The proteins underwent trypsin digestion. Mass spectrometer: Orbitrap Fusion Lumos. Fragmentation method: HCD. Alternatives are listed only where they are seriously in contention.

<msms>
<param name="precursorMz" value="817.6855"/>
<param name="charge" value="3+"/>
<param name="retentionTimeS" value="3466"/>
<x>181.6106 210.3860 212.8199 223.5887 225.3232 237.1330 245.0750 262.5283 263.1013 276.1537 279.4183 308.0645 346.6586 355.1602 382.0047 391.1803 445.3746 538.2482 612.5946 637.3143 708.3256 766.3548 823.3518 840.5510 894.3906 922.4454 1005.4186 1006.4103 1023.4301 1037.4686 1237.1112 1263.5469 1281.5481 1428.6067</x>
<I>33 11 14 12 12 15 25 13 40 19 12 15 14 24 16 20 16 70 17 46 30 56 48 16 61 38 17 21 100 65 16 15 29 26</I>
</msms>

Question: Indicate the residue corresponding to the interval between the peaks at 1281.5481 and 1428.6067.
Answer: The gap is 147.0586, which matches phenylalanine (F), residue mass 147.0684.

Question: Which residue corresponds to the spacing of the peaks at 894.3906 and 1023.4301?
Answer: Observed difference: 129.0395. Matching residue: glutamate (E). Residue mass: 129.0426.

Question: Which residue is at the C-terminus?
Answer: That is lysine (K).

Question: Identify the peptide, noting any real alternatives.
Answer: VHDLNEDAEFDEN[+0.9840]GVEVFDEK (confidence 0.99)

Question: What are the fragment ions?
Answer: b2 (237.13) | int ED (245.08) | int FD (263.10) | y2 (276.15) | y3 (391.18) | y4 (538.25) | y5 (637.31) | b6 (708.33) | y6 (766.35) | b7 (823.35) | b8 (894.39) | y8 (922.45) | b9-H2O (1005.42) | b9-NH3 (1006.41) | b9 (1023.43) | y9 (1037.47) | y11 (1281.55) | y12 (1428.61)

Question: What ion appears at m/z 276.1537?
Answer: mz=276.1537; ion=y2; description=the last 2 residues (EK), charge 1+

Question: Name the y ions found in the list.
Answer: y2, y3, y4, y5, y6, y8, y9, y11 and y12.

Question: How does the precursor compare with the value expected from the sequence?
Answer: The m/z calculates to 817.6872, so the error is -2.1 ppm.

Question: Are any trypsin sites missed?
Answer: It has none.